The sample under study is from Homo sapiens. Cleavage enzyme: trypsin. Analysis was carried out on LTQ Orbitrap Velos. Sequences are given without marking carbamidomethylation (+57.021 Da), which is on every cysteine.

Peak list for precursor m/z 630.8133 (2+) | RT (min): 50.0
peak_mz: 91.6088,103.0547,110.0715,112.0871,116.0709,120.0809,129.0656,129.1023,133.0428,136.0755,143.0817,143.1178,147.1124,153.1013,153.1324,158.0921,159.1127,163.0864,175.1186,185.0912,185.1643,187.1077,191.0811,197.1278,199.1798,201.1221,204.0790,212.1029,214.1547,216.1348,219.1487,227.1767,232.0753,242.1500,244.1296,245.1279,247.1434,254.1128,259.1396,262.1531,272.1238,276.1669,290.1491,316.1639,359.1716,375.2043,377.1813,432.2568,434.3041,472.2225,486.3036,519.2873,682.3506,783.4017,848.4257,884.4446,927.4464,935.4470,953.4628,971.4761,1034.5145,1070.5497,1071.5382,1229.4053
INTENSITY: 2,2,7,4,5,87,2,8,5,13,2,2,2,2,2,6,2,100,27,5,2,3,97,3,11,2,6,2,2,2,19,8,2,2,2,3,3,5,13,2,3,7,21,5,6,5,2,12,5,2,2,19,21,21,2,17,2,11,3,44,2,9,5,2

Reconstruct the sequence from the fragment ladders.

Precursor m/z 630.8133 at 2+ works out to 1259.612 Da neutral mass.

With water plus a proton (19.018) as the starting point, the y ladder from the C-terminus reads:
y1 175.1186: +156.1008 = R
y2 276.1669: +101.0483 = T
y 432.2568: +156.0899 = a gap (could be R, or G + V, in either order)
y 519.2873: +87.0305 = S
y 682.3506: +163.0633 = Y
y 783.4017: +101.0511 = T
y 884.4446: +101.0429 = T
y 971.4761: +87.0315 = S
y 1070.5497: +99.0736 = V
From the end of the y ladder to the whole peptide (MH+): 190.07 = F with the terminal +43.01

b ladder from the N-terminus, baseline proton = 1.007:
b1 191.0811: +190.0738 = F with the terminal +43.01
b2 290.1491: +99.0680 = V
b3 377.1813: +87.0322 = S

From these steps alone: [Carbamyl]-FVSTTYS[156.0899]TR.

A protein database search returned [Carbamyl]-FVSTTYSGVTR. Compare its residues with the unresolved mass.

- GV: calculated 156.090, observed 156.0899
Total: 1259.615 Da calculated, 1259.612 Da from the precursor.

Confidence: good
Marked peaks: 175.1186: y1, 276.1669: y2, 432.2568: y4, 519.2873: y5, 682.3506: y6, 783.4017: y7, 884.4446: y8, 971.4761: y9, 1070.5497: y10, 191.0811: b1, 290.1491: b2, 377.1813: b3, 158.0921: y1-NH3, 259.1396: y2-NH3, 953.4628: y9-H2O, 359.1716: b3-H2O, 163.0864: a1, 262.1531: a2, 159.1127: int(VS-CO), 187.1077: int(VS), 201.1221: int(VT), 244.1296: int(SGV), 112.0871: R-NH3 immonium, 120.0809: F immonium, 136.0755: Y immonium